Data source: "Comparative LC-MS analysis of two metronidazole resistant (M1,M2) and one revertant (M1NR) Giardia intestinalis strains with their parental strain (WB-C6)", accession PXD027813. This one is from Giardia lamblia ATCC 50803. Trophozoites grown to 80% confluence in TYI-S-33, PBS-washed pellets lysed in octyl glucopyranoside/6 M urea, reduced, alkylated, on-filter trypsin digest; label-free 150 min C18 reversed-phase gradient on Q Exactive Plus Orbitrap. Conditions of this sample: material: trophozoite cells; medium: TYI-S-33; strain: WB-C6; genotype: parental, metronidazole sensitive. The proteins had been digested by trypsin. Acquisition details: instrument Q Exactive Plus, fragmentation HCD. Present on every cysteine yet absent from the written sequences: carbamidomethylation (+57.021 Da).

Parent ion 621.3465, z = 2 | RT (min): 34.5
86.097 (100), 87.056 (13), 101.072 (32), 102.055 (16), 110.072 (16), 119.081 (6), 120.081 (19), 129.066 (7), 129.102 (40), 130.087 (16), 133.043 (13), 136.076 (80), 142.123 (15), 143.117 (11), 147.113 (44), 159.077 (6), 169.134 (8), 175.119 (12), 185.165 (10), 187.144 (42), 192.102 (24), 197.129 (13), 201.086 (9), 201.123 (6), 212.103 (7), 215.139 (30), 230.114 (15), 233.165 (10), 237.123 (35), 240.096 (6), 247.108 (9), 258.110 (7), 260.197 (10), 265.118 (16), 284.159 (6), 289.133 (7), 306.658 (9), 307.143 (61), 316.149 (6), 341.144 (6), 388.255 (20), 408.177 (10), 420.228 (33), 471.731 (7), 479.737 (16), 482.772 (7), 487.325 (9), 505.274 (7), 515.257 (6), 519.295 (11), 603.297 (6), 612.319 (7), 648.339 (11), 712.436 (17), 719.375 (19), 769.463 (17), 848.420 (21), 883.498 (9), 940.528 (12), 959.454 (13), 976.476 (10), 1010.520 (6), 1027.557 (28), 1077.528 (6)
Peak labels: 147.113 -> y1, 260.197 -> y2, 388.255 -> y4, 487.325 -> y5, 712.436 -> y7, 769.463 -> y8, 883.498 -> y9, 940.528 -> y10, 1027.557 -> y11, 215.139 -> b2, 129.102 -> y1-H2O, 130.087 -> y1-NH3, 1010.520 -> y11-NH3, 505.274 -> y11-H2O^2, 197.129 -> b2-H2O, 284.159 -> b3-H2O, 187.144 -> a2, 86.097 -> L/I immonium, 87.056 -> N immonium, 101.072 -> Q immonium
Likeliest peptide: LTSGNGPQVGAIK - 0.99
Modified residues: none; Formula: C53H92N16O18; Mass error: +0.7 ppm; Explained intensity: 43%; Backbone bonds with an ion: 9 of 12; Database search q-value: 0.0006; Protein match: Carbamate kinase (GL50803_0016453, A8BB85); Protein positions: 51-63; Termini: one end was not made by the enzyme; Residues whose order the peaks leave open: L1-T2, P7-Q8, G10-A11